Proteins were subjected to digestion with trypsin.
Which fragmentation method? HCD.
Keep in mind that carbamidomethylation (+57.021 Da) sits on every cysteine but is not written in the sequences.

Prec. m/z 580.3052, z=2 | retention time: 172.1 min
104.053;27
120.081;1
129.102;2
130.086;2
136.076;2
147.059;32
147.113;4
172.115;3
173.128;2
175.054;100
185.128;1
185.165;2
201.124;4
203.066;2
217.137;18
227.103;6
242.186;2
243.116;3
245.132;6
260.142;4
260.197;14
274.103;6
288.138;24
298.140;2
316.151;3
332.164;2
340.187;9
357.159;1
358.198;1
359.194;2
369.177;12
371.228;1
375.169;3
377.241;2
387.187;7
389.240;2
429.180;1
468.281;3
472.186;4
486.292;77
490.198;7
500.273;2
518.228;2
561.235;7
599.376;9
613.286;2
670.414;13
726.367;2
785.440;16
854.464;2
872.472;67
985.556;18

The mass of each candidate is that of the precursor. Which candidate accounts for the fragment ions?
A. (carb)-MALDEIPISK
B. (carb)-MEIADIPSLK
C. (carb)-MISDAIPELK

C fits best. For the b and y ions, the match counts are 3 for A, 4 for B and 14 for C.

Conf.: confident
Ion assignments: 147.113 [y1]; 260.197 [y2]; 389.240 [y3]; 486.292 [y4]; 599.376 [y5]; 670.414 [y6]; 785.440 [y7]; 872.472 [y8]; 985.556 [y9]; 175.054 [b1]; 288.138 [b2]; 375.169 [b3]; 490.198 [b4]; 561.235 [b5]; 129.102 [y1-H2O]; 130.086 [y1-NH3]; 242.186 [y2-H2O]; 371.228 [y3-H2O]; 468.281 [y4-H2O]; 854.464 [y8-H2O]; 357.159 [b3-H2O]; 472.186 [b4-H2O]; 147.059 [a1]; 260.142 [a2]; 173.128 [int(IS-CO)]; 185.128 [int(AI)]; 201.124 [int(IS)]; 203.066 [int(SD)]; 227.103 [int(PE)]; 274.103 [int(SDA)]; 298.140 [int(ISD-H2O)]; 316.151 [int(ISD)]; 340.187 [int(IPE)]; 387.187 [int(ISDA)]; 104.053 [imm. M]